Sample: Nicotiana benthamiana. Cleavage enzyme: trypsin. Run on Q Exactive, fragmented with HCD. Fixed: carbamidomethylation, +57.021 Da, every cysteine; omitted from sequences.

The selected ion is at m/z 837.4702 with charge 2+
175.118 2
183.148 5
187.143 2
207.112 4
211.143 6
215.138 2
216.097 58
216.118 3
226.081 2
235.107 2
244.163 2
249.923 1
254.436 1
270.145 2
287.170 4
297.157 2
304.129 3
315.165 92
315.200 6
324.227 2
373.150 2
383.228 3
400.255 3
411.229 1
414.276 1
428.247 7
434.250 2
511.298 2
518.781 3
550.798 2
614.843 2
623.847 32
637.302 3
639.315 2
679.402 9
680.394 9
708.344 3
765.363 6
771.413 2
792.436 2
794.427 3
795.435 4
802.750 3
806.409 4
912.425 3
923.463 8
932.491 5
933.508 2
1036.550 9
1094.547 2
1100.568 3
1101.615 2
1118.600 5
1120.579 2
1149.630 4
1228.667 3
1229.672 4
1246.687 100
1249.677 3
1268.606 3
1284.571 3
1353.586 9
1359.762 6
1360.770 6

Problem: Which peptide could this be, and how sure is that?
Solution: TNVIPIIEDARHPAK (confidence 99%)

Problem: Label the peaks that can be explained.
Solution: IP-CO internal (183.148), IP internal (211.143), b2 (216.097), a3 (287.170), b3-H2O (297.157), b3 (315.165), y3 (315.200), IPI internal (324.227), a4 (400.255), b4-NH3 (411.229), b4 (428.247), y4-H2O (434.250), y9 2+ (518.781), y11-H2O 2+ (614.843), y11 2+ (623.847), y6 (679.402), y12 2+ (680.394), y7 (794.427), y8 (923.463), y9 (1036.550), y10 (1149.630), y11-H2O (1228.667), y11-NH3 (1229.672), y11 (1246.687), b12 (1359.762), b12 M+1 (1360.770)

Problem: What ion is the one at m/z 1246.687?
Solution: The ion y11 accounts for m/z 1246.687: the last 11 residues (PIIEDARHPAK), charge 1+.

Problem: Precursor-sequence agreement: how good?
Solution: Theory gives m/z 837.4703; the error is then -0.1 ppm.